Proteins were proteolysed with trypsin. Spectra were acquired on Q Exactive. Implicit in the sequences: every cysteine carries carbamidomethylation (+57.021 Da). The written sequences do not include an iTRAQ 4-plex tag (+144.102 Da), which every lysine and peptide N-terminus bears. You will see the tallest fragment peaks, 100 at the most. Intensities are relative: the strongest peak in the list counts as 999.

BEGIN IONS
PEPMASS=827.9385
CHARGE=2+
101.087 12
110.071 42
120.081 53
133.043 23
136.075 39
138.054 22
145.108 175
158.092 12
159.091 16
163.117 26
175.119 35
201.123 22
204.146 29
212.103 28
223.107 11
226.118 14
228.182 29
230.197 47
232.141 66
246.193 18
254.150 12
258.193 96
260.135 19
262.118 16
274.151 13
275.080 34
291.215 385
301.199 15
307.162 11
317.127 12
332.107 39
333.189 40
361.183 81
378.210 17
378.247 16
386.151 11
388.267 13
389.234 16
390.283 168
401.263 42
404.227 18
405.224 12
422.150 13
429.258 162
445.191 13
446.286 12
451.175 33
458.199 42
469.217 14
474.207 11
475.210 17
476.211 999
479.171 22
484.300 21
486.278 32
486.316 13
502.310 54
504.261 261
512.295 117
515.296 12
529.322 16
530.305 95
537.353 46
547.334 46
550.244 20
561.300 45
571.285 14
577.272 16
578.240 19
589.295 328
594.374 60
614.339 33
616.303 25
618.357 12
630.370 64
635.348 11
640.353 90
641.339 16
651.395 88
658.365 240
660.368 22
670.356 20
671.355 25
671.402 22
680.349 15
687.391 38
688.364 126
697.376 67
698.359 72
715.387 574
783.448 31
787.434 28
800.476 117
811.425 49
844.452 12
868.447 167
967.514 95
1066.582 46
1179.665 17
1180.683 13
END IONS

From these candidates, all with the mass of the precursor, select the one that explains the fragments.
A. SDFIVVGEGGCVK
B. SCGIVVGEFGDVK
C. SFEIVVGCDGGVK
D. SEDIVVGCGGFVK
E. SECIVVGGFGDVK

Option D: SEDIVVGCGGFVK. Matched b and y ion counts: 3 for A, 3 for B, 3 for C, 17 for D and 4 for E.

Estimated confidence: 99%
Explained peaks:
476.211 b3
291.215 y1
589.295 b4
145.108 whole tag
390.283 y2
868.447 y7
688.364 b5
967.514 y8
651.395 y5
361.183 b2
232.141 b1
594.374 y4
120.081 immonium F
811.425 y6
1066.582 y9
537.353 y3
561.300 a4
458.199 b3-H2O
333.189 a2
275.080 int. GCG
204.146 a1
787.434 b6
133.043 immonium C(cam)
660.368 a5
670.356 b5-H2O
1179.665 y10
262.118 int. GGF
571.285 b4-H2O
422.150 int. CGGF
844.452 b7
317.127 int. VGC